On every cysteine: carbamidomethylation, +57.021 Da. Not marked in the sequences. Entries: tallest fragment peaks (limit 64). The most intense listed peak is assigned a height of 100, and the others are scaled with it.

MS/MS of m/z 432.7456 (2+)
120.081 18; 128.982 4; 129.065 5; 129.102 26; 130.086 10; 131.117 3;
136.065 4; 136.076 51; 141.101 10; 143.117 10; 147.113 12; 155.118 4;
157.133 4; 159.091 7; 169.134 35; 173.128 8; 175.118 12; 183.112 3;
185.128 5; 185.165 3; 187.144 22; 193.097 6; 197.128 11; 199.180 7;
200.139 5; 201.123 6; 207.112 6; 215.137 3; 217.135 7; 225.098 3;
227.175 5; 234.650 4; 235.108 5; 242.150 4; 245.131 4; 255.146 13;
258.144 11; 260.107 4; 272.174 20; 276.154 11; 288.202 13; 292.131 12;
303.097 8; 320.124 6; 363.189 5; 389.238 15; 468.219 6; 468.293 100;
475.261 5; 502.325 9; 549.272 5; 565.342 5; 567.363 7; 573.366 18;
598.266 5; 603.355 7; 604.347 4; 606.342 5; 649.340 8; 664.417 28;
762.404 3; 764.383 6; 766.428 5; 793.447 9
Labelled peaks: 147.113 y(1) +K, 276.154 y(2) +E, 389.238 y(3) +L, 502.325 y(4) +I, 573.366 y(5) +A, 793.447 y(7) +GY, 129.065 b(2) +AG, 292.131 b(3) +Y, 129.102 y(1)-H2O, 130.086 y(1)-NH3, 258.144 y(2)-H2O, 136.076 Imm-Y
Peptide: AGYAILEK
Posterior probability: 0.99
Molecular formula: C40H65N9O12; Calculated monoisotopic mass: 863.4753 Da; Matched intensity: 27%; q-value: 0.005; Protein match: RNA-binding protein 10 (RBM10, P98175); Taxon: Homo sapiens; Order not shown by the fragments: none

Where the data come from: Sample from Homo sapiens. Sample details: strain: HEK293T; material: cells; genotype: 3x-FLAG-viperin overexpression; treatment: anti-FLAG pull-down; extract: anti-FLAG immunoprecipitation. Digestion: trypsin. Data were collected with HCD fragmentation on Orbitrap Fusion.